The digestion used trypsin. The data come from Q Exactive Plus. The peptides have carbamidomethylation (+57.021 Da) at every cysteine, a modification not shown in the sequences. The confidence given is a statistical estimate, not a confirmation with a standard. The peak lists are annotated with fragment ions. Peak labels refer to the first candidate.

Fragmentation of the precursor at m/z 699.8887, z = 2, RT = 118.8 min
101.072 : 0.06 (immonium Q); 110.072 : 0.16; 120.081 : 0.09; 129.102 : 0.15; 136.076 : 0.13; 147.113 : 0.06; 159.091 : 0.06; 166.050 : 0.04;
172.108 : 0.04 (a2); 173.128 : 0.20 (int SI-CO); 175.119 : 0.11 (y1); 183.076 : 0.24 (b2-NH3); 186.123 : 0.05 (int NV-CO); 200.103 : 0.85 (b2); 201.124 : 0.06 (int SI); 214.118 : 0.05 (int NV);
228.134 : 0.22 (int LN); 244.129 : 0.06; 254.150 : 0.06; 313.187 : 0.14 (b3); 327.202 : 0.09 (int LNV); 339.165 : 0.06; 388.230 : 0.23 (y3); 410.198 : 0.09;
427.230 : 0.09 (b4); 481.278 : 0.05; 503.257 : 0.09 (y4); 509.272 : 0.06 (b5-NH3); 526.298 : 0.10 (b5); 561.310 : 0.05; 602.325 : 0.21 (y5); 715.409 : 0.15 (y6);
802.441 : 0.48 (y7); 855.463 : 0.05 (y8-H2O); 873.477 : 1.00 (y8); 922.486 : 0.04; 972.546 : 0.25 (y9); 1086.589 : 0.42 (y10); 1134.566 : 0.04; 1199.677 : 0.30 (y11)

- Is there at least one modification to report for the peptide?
  None.

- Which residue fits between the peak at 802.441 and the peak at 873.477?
  Here the gap is 71.036, a match for alanine (A) with its residue mass of 71.037.

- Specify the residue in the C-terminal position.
  R, that is, arginine.

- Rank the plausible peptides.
  AQLNVASIVDNVR
Conf.: 0.99